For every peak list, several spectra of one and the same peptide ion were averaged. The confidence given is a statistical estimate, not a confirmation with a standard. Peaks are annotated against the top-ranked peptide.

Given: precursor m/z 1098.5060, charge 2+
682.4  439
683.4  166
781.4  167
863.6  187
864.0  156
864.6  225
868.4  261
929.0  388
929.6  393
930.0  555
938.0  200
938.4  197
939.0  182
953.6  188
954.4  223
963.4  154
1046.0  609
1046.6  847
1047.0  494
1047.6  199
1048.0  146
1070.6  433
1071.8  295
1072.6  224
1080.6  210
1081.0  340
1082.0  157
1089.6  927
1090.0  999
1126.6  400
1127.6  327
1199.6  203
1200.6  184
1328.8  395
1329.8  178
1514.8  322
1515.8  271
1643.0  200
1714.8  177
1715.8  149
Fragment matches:
682.4 y6
781.4 y7 +V
868.4 y8 +S
1126.6 y10 +EE
1714.8 y15
1070.6 b10
1199.6 b11 +E
1328.8 b12 +E
1514.8 b14 +SV
1643.0 b15 +Q
953.6 b9-18
954.4 b9-17
1090.0 parent-18^2+
683.4 y6 isotope
1127.6 y10 isotope
1200.6 b11 isotope
1329.8 b12 isotope
1515.8 b14 isotope
1715.8 y15 isotope
Interpretation: AVTPLNLDM(+15.99)VEESVQTMDTS (strong)
PTMs: oxidation on M9 | Matched intensity: 45%

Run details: The sample derives from Danio rerio. The fragmentation method was CID. The fragment scans are low resolution (about ±0.5 m/z).